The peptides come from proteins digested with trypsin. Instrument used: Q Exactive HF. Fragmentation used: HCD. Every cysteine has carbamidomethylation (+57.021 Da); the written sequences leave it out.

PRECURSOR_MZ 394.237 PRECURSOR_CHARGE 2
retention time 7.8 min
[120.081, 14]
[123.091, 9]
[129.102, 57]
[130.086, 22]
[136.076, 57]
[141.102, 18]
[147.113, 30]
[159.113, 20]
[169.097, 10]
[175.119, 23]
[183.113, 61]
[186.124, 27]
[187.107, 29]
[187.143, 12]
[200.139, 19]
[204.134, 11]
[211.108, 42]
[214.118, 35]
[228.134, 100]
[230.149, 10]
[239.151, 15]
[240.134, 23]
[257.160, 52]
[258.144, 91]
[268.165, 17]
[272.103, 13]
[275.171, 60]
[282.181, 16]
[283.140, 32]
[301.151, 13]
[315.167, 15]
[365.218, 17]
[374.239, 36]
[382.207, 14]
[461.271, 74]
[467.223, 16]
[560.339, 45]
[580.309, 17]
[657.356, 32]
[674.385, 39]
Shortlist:
1. LNVSVQK | 99%
Molecular formula: C34H62N10O11
Cleavages seen: 6 of 6
Measured neutral mass: 786.459 Da
Residues the ladder does not order: none
Matched peaks:
129.102,y1-H2O
130.086,y1-NH3
147.113,y1
159.113,internal VS-CO
169.097,internal VS-H2O
186.124,internal NV-CO
187.107,internal VS
200.139,a2
211.108,b2-NH3
214.118,internal NV
228.134,b2
257.160,y2-H2O
258.144,y2-NH3
275.171,y2
283.140,internal NVS-H2O
301.151,internal NVS
315.167,internal SVQ
374.239,y3
461.271,y4
560.339,y5
657.356,y6-NH3
674.385,y6